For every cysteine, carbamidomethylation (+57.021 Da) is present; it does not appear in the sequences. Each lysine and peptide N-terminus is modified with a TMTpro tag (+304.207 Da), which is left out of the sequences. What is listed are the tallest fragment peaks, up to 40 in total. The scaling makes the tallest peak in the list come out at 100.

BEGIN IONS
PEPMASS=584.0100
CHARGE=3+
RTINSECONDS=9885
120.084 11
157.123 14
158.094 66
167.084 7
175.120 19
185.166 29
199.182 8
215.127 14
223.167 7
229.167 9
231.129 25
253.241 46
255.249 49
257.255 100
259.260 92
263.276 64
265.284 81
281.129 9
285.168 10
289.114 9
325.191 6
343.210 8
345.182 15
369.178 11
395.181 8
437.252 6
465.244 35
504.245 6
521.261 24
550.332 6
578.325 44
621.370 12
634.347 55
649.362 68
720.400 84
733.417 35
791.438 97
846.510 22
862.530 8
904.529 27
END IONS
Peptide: CLAAALIVLTTSGR
How sure: near certain
Mods: only the fixed ones | Molecular formula: C70[13C]7H137N19[15N]2O22S | Precursor mass error: -3.5 ppm | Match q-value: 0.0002 | Protein: Pyruvate kinase (H671_4g13041, A0A098KXC0) | Species: Cricetulus griseus | Precursor neutral mass: 1749.008 Da | Stretches of unproven order: T10-G13
Peak assignments: 158.09 is y1-NH3; 175.12 is y1; 437.25 is a1; 465.24 is b1; 504.25 is y5-NH3; 521.26 is y5; 550.33 is a2; 578.33 is b2; 621.37 is a3; 634.35 is y6; 649.36 is b3; 720.40 is b4; 733.42 is y7; 791.44 is b5; 846.51 is y8; 904.53 is b6

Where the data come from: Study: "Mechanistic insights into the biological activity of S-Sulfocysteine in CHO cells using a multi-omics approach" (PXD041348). In terms of species, the sample is from Cricetulus griseus. Conditions of this sample: run type: fraction series; strain: CHO-K1 GS; material: cells; extract: tryptic peptides, high pH reversed-phase fraction; fraction: fraction 4. Digested with trypsin. The measurements were made on timsTOF Pro.